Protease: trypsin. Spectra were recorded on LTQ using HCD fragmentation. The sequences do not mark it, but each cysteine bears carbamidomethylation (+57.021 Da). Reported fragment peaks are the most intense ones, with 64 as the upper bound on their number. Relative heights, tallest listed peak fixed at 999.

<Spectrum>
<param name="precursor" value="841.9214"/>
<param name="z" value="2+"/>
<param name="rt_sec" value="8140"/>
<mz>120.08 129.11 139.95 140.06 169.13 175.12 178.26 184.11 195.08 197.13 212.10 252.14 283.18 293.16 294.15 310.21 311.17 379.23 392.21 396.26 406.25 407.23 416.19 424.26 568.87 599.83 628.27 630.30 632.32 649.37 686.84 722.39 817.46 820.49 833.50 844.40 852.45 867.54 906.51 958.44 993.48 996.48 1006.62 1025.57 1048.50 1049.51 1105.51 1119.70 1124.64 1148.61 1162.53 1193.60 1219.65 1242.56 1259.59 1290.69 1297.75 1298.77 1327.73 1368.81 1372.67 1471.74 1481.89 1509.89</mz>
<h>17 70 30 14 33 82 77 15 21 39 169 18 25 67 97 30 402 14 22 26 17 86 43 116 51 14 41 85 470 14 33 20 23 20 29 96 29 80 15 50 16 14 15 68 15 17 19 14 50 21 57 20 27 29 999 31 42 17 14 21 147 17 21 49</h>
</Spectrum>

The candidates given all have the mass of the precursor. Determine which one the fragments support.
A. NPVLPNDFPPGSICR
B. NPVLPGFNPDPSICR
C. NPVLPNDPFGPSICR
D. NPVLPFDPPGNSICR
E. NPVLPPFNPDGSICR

B, peptide NPVLPGFNPDPSICR. Looking at matched b and y ions, we get 11 for A, 14 for B, 12 for C, 10 for D and 10 for E.

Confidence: 99%
Assignments:
* 175.12 = y1
* 632.32 = y5
* 844.40 = y7
* 958.44 = y8
* 1105.51 = y9
* 1162.53 = y10
* 1259.59 = y11
* 630.30 = y11(2+)
* 1372.67 = y12
* 686.84 = y12(2+)
* 1471.74 = y13
* 212.10 = b2
* 311.17 = b3
* 424.26 = b4
* 1242.56 = y11-17
* 195.08 = b2-17
* 293.16 = b3-18
* 294.15 = b3-17
* 406.25 = b4-18
* 407.23 = b4-17
* 184.11 = a2
* 283.18 = a3
* 396.26 = a4
* 169.13 = int(PV-28)
* 197.13 = int(PV)
* 310.21 = int(PVL)
* 416.19 = int(PGFN)
* 628.27 = int(PGFNPD)
* 120.08 = immonium F